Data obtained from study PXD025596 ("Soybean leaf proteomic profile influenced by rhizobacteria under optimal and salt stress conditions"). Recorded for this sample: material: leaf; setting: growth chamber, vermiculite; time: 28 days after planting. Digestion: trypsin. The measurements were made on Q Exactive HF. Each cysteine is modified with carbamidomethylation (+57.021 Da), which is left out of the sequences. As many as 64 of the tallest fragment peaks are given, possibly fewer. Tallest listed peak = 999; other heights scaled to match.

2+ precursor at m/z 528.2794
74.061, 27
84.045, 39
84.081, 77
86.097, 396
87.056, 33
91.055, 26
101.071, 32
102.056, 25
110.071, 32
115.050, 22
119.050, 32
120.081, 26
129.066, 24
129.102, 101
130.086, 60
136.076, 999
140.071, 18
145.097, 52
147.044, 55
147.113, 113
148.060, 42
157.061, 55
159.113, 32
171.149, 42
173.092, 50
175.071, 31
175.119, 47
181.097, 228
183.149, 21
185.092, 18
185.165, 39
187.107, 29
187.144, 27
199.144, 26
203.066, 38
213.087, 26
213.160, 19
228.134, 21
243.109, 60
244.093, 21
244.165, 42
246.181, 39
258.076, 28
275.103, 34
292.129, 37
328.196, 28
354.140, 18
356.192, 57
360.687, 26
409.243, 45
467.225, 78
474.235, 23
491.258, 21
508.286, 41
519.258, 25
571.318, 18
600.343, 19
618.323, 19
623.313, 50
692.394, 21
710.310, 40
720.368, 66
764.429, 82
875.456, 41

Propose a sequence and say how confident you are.
YQGANLYVK (0.98)

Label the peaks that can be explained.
{"147.113": "y(1) +K", "246.181": "y(2) +V", "409.243": "y(3) +Y", "764.429": "y(7)", "292.129": "b(2) +YQ", "129.102": "y(1)-H2O", "130.086": "y(1)-NH3", "875.456": "y(8)-NH3", "275.103": "b(2)-NH3", "129.066": "int(GA)", "228.134": "int(NL)", "243.109": "int(GAN)", "356.192": "int(GANL)", "84.045": "immonium Q-NH3", "84.081": "immonium K-NH3", "86.097": "immonium L/I", "87.056": "immonium N", "101.071": "immonium Q", "136.076": "immonium Y"}

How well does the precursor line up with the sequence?
With a calculated m/z of 528.2796, the error comes to -0.5 ppm.

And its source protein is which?
Polyadenylate-binding protein (LOC100780329, I1KM25), residues 310 to 318; it is shared, with other genes numbering 1.